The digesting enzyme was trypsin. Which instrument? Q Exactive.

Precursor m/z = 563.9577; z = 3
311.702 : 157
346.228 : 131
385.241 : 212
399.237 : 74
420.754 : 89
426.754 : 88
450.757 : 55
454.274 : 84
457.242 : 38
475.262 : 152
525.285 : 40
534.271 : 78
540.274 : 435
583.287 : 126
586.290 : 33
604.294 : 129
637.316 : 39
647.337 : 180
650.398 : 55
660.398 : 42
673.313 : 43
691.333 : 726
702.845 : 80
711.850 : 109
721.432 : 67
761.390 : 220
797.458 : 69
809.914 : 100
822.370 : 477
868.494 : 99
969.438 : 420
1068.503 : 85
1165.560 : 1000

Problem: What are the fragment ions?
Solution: y11 = 1165.560; y7 = 691.333; y8 = 822.370; y15+++ = 540.274; y9 = 969.438; y14++ = 761.390; y12++ = 647.337; y6 = 604.294; y11++ = 583.287; y13++ = 711.850; y15++ = 809.914; b8 = 868.494; y10 = 1068.503; y13-H2O++ = 702.845; b7 = 721.432; y7-H2O = 673.313; y5-H2O = 457.242; y6-H2O = 586.290

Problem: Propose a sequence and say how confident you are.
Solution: APVEKPVFMSEEGAAK (very strong)